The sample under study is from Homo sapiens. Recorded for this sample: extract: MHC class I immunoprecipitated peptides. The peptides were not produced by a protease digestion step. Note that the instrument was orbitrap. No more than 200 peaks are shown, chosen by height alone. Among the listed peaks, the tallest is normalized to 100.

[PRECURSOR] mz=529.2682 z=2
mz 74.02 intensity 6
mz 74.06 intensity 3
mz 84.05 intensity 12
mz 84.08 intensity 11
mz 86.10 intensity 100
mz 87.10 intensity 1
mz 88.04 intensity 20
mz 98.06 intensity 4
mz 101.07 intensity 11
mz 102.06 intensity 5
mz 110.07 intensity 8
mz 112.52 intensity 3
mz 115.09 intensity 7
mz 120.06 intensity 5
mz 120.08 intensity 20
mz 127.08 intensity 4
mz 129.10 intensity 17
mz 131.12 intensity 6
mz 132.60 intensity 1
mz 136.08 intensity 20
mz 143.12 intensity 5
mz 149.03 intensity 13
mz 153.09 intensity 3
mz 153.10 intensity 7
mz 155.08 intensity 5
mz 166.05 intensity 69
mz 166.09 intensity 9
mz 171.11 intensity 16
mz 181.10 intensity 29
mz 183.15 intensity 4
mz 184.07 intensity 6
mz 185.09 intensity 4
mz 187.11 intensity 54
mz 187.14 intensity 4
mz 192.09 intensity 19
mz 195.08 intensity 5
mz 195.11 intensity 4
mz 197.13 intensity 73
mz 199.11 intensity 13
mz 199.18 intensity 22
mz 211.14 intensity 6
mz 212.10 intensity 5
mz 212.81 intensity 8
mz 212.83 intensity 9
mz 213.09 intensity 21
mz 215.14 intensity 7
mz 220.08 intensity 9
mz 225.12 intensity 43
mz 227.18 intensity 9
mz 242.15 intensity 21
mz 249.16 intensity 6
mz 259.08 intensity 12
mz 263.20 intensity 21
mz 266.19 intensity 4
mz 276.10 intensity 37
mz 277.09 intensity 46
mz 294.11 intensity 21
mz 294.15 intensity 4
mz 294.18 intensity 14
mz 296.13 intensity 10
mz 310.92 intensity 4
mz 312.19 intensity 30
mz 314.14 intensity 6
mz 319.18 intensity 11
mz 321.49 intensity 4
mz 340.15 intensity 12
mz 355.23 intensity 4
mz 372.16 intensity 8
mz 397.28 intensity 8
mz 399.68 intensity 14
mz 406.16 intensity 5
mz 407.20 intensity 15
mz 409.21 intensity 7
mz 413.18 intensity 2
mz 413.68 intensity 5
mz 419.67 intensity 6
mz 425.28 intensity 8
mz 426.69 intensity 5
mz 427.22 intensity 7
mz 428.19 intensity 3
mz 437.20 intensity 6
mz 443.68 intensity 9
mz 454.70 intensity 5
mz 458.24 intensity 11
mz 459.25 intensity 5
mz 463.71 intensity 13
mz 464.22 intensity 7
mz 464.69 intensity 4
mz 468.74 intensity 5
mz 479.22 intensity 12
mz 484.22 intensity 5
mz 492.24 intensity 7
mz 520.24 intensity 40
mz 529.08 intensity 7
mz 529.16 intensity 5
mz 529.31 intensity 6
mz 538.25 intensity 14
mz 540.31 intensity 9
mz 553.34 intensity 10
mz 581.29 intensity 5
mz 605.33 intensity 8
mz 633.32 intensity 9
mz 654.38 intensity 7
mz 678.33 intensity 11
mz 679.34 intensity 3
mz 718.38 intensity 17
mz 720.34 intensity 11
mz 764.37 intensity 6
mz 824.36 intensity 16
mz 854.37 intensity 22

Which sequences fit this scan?
[Gln->pyro-Glu]-QLDPTLLQM[Oxidation] (0.99)

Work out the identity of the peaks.
74.06: Imm-T
84.05: a1
86.10: Imm-L/I
87.10: Imm-L/I 13C
88.04: Imm-D
101.07: Imm-Q
102.06: y1-CH4SO
166.05: y1
197.13: a2
225.12: b2
276.10: y2-H2O
277.09: y2-NH3
294.11: y2
294.18: internal PTL-H2O
296.13: internal DPT-H2O
312.19: internal PTL
314.14: internal DPT
340.15: b3
355.23: internal LLQ
407.20: y3
409.21: a4
425.28: internal PTLL
427.22: internal LDPT
437.20: b4
520.24: b5-H2O
538.25: b5
553.34: internal PTLLQ
633.32: b6-H2O
654.38: y6-CH4SO
718.38: y6